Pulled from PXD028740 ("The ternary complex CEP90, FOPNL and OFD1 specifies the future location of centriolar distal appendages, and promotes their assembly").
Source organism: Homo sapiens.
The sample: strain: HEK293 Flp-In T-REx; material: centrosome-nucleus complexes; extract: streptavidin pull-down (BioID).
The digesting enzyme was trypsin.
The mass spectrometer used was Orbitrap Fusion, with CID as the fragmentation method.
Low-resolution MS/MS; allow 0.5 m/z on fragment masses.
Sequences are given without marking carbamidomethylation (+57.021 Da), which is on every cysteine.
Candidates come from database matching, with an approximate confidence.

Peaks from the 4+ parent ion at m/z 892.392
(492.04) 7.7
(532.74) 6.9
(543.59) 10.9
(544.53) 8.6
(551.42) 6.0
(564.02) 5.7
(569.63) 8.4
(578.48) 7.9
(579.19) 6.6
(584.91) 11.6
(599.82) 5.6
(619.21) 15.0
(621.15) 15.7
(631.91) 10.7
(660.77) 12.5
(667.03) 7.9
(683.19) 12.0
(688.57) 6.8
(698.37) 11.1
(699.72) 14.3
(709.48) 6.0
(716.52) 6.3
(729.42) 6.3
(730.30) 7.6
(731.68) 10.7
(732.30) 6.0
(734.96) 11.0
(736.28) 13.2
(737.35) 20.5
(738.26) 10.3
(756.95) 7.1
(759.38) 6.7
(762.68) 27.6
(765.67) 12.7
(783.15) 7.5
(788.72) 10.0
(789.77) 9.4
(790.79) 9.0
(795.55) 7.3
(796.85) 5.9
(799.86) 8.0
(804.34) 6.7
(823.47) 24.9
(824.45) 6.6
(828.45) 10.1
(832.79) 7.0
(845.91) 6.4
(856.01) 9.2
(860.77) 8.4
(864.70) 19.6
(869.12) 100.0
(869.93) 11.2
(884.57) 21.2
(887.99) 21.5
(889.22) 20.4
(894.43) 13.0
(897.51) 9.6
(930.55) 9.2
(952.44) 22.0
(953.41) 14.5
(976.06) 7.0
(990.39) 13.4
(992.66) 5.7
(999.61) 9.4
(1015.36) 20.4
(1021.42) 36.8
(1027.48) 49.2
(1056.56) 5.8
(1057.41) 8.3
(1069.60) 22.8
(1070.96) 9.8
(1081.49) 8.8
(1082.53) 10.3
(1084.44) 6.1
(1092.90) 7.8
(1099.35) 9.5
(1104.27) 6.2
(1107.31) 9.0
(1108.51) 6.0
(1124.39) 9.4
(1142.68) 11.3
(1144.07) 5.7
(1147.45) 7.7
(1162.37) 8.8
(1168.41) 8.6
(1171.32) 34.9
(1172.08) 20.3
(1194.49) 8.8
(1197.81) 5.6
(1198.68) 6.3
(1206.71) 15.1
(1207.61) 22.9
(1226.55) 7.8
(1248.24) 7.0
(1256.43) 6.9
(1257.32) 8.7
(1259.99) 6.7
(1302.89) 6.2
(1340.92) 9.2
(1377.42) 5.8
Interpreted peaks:
* 621.15 = y5
* 736.28 = y6 +D
* 823.47 = y7 +S
* 952.44 = y8 +E
* 1081.49 = y9 +E
* 1168.41 = y10 +S
* 584.91 = y10²⁺
* 999.61 = y18²⁺
* 1142.68 = y21²⁺ +GTQ
* 1171.32 = y22²⁺ +G
* 1206.71 = y23²⁺ +A
* 1056.56 = b13
* 1226.55 = b15 +VA
* 1069.60 = b24²⁺
* 824.45 = y7 M+1
* 953.41 = y8 M+1
Leading candidate: AGTATSPAGSSPAVAGGTQRPAEDSSSSEESDSEEEK (confidence 90%)
Intensity explained: 19%; Cleavages seen: 12 of 36; Organism: Homo sapiens; Order taken from the database: A1-A13, G17-Q19, R20-D24, S33-K37